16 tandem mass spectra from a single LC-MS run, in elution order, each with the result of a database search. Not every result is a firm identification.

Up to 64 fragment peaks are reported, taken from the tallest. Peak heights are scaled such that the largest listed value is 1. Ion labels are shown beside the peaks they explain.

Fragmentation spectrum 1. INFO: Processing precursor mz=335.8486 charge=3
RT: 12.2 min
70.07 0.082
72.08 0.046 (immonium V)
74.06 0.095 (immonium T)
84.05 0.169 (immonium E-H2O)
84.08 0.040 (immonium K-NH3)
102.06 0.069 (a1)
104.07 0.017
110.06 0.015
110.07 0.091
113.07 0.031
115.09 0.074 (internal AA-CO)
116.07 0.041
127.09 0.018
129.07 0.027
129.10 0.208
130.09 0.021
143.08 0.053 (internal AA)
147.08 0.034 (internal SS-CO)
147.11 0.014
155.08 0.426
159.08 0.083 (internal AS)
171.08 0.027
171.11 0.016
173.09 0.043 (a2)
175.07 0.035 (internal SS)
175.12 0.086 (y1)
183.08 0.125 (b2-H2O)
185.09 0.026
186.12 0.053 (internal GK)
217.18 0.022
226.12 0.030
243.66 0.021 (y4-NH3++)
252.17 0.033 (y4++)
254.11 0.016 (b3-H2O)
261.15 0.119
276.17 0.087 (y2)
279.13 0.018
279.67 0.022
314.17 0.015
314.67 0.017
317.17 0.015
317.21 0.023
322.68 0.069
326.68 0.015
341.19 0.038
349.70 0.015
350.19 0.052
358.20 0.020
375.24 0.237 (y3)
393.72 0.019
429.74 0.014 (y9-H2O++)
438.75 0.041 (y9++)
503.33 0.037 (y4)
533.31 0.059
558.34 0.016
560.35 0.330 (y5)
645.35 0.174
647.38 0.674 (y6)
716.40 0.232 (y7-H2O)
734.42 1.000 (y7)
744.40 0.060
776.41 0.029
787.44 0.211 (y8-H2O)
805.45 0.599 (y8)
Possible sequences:
1. EAASSGKVTR (99%)
PTMs: none | Calculated monoisotopic mass: 1004.5251 Da | Source protein: Arginine/serine-rich protein PNISR (PNISR, Q8TF01)

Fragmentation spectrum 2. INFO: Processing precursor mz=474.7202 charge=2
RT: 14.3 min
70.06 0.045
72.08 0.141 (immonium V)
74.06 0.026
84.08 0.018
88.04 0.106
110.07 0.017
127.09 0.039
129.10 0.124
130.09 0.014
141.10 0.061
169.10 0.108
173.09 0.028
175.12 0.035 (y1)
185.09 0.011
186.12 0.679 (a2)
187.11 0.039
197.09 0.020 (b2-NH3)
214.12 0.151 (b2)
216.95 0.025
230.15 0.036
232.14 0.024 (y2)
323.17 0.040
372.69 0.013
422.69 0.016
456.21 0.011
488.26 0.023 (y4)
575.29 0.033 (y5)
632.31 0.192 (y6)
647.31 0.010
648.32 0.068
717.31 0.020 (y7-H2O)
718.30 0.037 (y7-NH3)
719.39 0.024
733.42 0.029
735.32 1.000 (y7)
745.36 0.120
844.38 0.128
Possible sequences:
1. NVCGSQQGR (99%)
PTMs: none | Calculated monoisotopic mass: 947.4243 Da | Source protein: L-dopachrome tautomerase (DCT, P40126)

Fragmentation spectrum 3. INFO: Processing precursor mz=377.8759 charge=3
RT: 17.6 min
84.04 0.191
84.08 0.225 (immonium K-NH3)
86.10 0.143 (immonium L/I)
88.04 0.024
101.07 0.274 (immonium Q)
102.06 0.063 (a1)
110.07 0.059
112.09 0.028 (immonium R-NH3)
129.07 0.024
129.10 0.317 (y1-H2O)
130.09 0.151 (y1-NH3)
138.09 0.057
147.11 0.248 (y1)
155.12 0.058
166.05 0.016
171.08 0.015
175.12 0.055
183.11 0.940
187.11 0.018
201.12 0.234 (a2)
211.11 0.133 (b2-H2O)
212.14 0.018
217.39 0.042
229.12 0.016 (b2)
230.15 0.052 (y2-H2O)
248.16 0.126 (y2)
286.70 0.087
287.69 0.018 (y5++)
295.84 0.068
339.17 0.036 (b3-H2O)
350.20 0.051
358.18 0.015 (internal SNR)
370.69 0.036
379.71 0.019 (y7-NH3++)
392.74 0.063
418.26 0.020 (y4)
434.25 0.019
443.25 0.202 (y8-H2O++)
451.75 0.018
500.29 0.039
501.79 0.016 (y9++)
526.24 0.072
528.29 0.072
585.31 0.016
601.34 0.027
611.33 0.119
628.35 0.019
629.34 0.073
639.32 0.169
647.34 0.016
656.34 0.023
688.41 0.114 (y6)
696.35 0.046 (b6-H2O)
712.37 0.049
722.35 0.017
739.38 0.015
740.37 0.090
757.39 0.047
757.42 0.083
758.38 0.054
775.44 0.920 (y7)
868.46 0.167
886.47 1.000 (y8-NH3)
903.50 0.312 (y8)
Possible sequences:
1. EVQSNRGLTK (99%)
PTMs: none | Calculated monoisotopic mass: 1130.6044 Da

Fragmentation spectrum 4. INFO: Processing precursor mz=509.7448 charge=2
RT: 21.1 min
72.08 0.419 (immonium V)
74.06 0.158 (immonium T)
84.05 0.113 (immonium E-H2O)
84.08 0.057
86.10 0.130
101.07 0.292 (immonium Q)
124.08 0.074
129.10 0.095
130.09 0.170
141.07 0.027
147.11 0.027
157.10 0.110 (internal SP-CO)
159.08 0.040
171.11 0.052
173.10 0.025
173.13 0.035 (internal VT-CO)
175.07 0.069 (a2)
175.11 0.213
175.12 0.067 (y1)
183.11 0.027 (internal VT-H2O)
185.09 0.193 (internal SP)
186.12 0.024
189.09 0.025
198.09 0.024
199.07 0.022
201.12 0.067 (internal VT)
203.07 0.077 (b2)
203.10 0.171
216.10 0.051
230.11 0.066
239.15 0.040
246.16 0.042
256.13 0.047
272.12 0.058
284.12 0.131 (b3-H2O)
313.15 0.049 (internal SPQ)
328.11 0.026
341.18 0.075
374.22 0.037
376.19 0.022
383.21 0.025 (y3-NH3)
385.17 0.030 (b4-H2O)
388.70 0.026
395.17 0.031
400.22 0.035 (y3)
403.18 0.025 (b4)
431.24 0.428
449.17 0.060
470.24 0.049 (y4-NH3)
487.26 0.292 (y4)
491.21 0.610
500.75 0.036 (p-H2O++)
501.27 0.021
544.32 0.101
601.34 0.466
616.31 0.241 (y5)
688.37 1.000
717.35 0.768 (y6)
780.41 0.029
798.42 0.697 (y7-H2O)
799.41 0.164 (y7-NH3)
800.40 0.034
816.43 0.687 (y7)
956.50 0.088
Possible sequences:
1. DSVTESPQR (99%)
PTMs: none | Calculated monoisotopic mass: 1017.4727 Da | Source protein: PAT complex subunit CCDC47 (CCDC47, Q96A33)

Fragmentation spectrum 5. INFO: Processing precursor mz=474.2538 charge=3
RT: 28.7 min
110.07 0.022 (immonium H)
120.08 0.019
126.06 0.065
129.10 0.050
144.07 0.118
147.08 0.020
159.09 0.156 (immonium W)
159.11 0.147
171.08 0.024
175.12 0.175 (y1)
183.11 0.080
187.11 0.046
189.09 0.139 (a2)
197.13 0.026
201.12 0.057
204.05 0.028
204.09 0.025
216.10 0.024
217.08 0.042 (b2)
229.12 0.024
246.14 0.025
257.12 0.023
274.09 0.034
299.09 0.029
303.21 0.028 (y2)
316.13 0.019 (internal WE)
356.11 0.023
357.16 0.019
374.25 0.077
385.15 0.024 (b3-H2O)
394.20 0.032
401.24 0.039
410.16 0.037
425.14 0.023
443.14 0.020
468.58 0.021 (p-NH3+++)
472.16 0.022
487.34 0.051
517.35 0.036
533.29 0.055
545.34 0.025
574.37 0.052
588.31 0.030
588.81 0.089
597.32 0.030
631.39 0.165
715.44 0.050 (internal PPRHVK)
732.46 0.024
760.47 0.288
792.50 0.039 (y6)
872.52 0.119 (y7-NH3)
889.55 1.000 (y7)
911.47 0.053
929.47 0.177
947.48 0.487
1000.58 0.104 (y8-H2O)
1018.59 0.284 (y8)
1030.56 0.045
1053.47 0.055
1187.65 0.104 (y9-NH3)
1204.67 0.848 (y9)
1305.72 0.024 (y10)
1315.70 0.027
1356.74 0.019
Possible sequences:
1. DTWEPPRHVKR (99%)
PTMs: none | Calculated monoisotopic mass: 1419.7371 Da | Source protein: Zinc fingers and homeoboxes protein 1 (ZHX1, Q9UKY1)

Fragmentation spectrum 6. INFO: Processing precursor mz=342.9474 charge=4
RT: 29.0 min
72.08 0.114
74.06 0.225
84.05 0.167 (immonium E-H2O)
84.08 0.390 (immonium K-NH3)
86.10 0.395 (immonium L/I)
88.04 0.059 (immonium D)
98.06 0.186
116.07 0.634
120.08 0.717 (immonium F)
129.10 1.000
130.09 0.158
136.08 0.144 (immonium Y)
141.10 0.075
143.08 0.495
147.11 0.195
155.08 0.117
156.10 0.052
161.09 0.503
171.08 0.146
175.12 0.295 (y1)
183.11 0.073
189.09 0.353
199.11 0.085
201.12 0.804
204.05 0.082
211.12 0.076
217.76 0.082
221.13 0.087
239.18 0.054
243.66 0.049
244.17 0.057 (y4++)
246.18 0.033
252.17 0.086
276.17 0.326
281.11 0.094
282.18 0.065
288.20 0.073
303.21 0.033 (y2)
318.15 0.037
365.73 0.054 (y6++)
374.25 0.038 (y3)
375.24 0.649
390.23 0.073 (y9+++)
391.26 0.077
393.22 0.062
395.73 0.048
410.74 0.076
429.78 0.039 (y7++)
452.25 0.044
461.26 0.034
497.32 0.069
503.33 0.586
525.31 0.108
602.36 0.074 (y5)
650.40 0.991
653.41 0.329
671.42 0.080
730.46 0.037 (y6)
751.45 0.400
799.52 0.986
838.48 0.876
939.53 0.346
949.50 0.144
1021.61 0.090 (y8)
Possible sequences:
1. EAFYKKDLAKR (90%)
PTMs: none | Calculated monoisotopic mass: 1367.7561 Da
Likely co-fragmented peptide: STSTFKVTR (3+, m/z 342.86): b2 189.09, y2 276.17, y3 375.24, y4 503.33, y5 650.40, y6 751.45, y7 838.48, y8 939.53

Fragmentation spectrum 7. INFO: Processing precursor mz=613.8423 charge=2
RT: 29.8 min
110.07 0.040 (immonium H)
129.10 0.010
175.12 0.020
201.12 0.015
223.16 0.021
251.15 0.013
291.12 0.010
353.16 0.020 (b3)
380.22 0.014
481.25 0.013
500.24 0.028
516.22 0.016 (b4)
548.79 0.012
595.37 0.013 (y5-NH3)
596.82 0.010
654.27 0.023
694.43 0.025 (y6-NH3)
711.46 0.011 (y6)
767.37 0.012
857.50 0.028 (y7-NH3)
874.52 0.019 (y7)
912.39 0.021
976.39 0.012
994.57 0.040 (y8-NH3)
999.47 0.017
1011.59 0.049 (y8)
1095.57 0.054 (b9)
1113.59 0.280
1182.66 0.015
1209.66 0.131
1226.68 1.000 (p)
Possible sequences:
1. NTHYVAPRRL (60%)
2. NTHYVAPRRI (30%)
I/L variants: identical fragment masses.

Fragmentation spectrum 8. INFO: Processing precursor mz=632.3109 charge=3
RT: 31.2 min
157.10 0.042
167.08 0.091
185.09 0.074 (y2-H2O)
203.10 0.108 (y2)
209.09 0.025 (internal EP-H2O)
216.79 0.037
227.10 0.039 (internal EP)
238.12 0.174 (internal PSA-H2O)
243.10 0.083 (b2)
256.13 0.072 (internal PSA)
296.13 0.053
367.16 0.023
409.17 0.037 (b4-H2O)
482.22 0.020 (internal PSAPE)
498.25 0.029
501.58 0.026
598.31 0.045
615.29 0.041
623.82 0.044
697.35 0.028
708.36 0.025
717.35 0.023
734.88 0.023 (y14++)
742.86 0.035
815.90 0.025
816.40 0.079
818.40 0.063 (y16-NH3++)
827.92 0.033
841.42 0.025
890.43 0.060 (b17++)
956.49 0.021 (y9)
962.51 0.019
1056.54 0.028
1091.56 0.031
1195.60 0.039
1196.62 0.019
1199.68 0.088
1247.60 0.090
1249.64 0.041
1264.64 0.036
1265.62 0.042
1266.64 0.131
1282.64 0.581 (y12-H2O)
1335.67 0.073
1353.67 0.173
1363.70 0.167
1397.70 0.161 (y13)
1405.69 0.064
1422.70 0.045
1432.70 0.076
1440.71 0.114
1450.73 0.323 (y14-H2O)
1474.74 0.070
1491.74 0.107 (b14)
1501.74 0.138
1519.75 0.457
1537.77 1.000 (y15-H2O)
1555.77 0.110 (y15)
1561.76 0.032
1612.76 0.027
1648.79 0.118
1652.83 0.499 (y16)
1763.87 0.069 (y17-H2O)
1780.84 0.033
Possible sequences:
1. (+42.01)-AEPSAPESKHKSSLNSSP (90%)
PTMs: acetylation on the N-terminus | Calculated monoisotopic mass: 1893.9068 Da | Source protein: Dolichyl-diphosphooligosaccharide--protein glycosyltransferase subunit STT3B (STT3B, Q8TCJ2)

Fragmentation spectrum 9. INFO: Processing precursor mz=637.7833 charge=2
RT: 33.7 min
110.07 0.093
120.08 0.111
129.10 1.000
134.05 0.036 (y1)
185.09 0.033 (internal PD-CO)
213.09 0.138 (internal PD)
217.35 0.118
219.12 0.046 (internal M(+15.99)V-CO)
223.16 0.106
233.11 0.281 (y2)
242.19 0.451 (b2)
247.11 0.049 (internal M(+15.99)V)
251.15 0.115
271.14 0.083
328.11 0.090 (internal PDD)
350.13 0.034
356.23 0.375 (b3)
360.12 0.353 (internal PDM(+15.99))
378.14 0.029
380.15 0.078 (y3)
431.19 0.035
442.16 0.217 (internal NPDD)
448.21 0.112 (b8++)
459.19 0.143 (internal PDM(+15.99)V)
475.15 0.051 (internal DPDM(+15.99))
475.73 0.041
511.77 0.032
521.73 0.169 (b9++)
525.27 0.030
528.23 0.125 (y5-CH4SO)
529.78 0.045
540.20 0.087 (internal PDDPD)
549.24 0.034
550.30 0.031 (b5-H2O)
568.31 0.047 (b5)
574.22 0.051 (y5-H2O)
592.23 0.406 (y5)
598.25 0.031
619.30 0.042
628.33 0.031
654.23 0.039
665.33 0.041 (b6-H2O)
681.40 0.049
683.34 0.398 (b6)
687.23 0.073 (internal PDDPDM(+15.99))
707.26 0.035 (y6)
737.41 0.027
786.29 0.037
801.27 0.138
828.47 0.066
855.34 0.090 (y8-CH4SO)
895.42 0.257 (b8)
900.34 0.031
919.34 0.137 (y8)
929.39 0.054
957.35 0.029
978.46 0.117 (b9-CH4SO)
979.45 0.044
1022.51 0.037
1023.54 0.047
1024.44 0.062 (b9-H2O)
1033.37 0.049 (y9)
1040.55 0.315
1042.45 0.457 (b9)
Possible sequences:
1. LKNPDDPDM(+15.99)VD (99%)
PTMs: oxidation on M9 | Calculated monoisotopic mass: 1273.5496 Da | Source protein: Filaggrin (FLG, P20930)

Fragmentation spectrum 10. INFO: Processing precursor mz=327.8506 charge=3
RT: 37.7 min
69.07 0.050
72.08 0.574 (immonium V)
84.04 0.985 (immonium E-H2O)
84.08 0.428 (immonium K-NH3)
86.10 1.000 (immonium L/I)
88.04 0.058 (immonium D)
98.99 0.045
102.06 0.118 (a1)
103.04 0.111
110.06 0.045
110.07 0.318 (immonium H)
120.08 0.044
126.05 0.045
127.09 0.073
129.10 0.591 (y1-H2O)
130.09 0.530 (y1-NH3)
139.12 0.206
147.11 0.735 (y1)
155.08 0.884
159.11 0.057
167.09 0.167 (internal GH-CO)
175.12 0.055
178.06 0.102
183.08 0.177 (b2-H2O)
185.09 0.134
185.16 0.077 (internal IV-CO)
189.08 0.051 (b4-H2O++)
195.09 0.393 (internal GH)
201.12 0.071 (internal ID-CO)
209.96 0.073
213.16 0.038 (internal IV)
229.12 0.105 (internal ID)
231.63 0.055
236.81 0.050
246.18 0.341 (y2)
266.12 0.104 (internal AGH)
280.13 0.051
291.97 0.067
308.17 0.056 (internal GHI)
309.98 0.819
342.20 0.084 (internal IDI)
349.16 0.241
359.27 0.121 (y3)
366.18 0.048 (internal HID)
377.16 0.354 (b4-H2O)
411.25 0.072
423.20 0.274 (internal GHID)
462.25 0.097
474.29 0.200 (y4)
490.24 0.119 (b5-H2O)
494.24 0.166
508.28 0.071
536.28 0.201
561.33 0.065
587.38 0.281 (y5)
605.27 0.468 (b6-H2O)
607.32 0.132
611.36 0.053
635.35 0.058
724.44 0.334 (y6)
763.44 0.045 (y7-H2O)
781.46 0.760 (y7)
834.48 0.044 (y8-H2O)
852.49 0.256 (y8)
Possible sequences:
1. EAGHIDIVK (99%)
PTMs: none | Calculated monoisotopic mass: 980.5291 Da | Source protein: Protein fem-1 homolog B (FEM1B, Q9UK73)

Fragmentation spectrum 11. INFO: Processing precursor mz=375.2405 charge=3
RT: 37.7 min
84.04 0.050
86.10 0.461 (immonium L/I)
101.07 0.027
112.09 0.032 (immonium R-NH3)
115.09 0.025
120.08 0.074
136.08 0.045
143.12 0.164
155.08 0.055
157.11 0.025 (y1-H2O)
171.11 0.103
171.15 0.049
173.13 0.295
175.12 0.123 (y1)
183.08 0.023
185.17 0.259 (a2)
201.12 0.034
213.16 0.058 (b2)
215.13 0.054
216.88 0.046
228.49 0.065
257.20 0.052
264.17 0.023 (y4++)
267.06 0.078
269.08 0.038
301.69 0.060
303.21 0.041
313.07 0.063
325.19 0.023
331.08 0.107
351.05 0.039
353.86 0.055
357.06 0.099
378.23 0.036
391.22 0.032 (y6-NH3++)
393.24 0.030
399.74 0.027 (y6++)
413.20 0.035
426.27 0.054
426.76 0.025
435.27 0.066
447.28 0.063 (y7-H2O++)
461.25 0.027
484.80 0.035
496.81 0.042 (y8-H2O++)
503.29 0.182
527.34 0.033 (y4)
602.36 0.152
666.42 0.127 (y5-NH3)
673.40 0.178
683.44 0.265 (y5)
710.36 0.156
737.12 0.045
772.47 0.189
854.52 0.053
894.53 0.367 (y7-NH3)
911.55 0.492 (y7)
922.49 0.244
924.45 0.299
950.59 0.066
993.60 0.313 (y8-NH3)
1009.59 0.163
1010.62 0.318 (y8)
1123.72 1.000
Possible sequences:
1. LVIDRPRVR (99%)
PTMs: none | Calculated monoisotopic mass: 1122.6986 Da | Source protein: Chromodomain-helicase-DNA-binding protein 6 (CHD6, Q8TD26)

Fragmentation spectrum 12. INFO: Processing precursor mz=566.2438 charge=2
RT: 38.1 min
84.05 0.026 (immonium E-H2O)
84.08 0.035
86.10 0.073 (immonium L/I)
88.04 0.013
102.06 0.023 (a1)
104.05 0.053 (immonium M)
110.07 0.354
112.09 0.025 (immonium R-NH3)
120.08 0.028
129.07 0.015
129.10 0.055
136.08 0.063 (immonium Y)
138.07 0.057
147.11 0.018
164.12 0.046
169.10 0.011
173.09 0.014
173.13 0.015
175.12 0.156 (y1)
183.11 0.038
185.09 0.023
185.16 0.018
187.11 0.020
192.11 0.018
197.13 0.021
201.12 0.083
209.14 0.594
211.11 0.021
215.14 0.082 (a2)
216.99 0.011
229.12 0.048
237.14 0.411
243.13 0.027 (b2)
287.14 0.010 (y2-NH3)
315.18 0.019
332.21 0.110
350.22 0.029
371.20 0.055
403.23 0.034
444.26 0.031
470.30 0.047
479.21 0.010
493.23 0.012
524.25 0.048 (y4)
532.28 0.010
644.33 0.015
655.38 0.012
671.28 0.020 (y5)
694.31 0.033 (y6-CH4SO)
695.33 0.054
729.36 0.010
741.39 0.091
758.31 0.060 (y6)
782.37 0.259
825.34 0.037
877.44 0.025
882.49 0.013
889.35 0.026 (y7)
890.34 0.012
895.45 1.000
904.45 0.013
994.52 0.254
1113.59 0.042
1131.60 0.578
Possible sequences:
1. EIMSM(+15.99)GYER (90%)
PTMs: oxidation on M5 | Calculated monoisotopic mass: 1130.4736 Da
Likely co-fragmented peptide: HVISYEVER (2+, m/z 566.29): b2 237.14, b3 350.22, y3 403.23, y5 695.33, y6 782.37, y7 895.45, y8 994.52

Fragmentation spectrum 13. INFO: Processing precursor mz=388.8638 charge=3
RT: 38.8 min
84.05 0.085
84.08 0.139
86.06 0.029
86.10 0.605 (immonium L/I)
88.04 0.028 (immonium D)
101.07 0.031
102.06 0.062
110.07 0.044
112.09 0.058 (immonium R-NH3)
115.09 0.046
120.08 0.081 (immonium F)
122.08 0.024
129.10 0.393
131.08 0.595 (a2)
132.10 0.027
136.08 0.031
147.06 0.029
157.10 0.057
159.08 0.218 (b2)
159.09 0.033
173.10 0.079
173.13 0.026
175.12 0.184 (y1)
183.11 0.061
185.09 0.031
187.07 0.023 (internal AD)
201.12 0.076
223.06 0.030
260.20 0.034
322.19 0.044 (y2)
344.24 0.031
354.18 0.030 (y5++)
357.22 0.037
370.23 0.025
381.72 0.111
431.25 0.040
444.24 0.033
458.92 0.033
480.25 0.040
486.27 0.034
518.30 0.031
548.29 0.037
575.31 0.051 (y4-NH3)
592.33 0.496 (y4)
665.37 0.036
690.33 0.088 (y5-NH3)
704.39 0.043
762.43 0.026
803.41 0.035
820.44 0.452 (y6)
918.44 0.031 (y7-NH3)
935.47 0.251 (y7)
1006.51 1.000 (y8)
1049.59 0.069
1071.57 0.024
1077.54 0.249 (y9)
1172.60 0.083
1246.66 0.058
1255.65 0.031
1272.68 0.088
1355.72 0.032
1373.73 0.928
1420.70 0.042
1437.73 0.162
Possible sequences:
1. SAADLDNRFR (99%)
PTMs: none | Calculated monoisotopic mass: 1163.5683 Da | Source protein: Insulin receptor substrate 1 (IRS1, P35568)

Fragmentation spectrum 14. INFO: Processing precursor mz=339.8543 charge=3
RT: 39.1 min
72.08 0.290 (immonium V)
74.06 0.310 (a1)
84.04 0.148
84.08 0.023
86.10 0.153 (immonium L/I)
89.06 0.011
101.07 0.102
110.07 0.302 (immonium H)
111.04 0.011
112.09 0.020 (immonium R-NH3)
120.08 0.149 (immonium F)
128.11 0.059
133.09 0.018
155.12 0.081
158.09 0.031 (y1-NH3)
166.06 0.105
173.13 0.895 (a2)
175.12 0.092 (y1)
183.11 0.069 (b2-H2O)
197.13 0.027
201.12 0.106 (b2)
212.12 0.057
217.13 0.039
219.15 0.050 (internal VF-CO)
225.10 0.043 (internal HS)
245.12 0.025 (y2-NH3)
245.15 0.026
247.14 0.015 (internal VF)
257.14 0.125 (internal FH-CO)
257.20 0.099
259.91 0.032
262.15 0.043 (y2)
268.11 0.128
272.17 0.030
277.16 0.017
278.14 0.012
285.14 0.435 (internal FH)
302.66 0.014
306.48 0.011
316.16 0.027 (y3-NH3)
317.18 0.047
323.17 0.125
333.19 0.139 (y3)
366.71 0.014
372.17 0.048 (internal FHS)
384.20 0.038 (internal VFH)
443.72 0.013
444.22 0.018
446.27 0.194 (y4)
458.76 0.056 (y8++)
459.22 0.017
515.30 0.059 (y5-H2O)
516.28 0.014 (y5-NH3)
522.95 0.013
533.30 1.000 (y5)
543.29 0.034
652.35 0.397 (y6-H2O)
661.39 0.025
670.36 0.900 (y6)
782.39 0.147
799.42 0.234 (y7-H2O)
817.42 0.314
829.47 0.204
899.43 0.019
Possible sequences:
1. TVFHSLASR (99%)
PTMs: none | Calculated monoisotopic mass: 1016.5403 Da | Source protein: Fatty acid synthase (FASN, P49327)

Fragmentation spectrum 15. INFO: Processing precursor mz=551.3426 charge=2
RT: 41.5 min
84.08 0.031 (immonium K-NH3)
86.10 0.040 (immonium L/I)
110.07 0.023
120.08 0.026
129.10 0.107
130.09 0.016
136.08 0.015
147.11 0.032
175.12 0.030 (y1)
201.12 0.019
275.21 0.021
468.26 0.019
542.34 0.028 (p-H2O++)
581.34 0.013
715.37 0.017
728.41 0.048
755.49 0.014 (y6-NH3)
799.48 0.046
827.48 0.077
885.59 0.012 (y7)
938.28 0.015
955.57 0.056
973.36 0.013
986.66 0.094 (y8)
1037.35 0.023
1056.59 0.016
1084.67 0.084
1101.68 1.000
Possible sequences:
1. DTISKIRLR (85%)
PTMs: none | Calculated monoisotopic mass: 1100.6666 Da | Source protein: Small integral membrane protein 19 (SMIM19, Q96E16)

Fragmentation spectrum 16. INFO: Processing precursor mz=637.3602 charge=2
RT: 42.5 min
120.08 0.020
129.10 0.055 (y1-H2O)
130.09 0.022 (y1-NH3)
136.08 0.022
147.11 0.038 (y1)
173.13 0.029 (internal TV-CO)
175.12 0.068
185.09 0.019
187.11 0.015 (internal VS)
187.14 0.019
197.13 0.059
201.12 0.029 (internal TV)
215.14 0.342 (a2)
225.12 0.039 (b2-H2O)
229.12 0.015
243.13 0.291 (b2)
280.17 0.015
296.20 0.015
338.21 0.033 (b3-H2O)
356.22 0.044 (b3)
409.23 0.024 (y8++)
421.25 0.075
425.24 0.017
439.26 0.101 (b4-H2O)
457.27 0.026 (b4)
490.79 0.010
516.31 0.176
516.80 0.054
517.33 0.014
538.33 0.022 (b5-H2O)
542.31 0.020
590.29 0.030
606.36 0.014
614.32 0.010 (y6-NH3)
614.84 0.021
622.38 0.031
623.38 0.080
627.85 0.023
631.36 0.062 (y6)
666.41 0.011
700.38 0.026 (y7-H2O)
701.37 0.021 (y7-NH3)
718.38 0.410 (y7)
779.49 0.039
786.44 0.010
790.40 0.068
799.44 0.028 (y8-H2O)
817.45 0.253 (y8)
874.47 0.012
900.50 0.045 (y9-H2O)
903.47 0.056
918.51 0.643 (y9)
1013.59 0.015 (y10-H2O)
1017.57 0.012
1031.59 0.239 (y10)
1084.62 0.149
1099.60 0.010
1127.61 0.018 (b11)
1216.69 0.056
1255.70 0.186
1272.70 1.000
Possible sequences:
1. EIITVSDGRGVK (99%)
PTMs: none | Calculated monoisotopic mass: 1272.7038 Da | Source protein: Vacuolar protein-sorting-associated protein 25 (VPS25, Q9BRG1)

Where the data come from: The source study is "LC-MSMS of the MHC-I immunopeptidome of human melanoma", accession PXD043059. Sample source (organism): Homo sapiens. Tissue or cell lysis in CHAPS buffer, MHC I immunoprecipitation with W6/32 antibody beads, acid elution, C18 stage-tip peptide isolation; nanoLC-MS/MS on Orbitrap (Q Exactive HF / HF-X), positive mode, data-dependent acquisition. The sample: extract: MHC class I immunoprecipitated peptides. The peptides were analyzed without enzymatic digestion.